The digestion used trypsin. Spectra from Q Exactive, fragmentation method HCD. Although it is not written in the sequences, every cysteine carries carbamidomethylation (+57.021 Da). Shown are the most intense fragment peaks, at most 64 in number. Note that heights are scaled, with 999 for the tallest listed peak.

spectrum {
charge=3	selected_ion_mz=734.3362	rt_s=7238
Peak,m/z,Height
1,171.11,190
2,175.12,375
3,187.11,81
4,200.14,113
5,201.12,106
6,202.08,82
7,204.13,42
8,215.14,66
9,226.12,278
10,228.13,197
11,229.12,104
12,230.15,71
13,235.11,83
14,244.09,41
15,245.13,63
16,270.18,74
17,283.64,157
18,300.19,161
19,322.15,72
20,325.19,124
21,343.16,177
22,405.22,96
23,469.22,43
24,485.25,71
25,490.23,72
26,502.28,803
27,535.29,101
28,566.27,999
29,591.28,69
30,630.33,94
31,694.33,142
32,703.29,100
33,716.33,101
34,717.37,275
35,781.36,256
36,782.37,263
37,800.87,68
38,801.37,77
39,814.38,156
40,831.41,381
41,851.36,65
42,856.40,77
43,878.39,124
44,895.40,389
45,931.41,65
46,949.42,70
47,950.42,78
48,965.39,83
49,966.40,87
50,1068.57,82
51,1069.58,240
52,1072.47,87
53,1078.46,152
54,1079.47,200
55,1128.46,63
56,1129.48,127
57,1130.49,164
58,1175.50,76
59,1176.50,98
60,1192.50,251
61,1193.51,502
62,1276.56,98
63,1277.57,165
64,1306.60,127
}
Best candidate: GGLDFTKDDENINSQPFM[+15.9949]R via the M+1 peak, probability 90%
Formula: C93H142N26O34S
Calculated monoisotopic mass: 2198.9902 Da
Matched intensity: 60%
Cleavages seen: 14 of 18
Measured neutral mass: 2199.987 Da (M+1 peak)
Fragment ions: y1 at 175.12, a3 at 200.14, b3 at 228.13, y4++ at 283.64, y2 at 322.15, b4 at 343.16, y3-CH4SO at 405.22, y3 at 469.22, b5 at 490.23, y4-CH4SO at 502.28, y4 at 566.27, b6 at 591.28, y5-CH4SO at 630.33, y5 at 694.33, y6 at 781.36, y6 isotope at 782.37, y7-CH4SO at 831.41, y7-NH3 at 878.39, y7 at 895.40, b9-H2O at 931.41, b9 at 949.42, b9 isotope at 950.42, b10 at 1078.46, b10 isotope at 1079.47, b11 at 1192.50, b11 isotope at 1193.51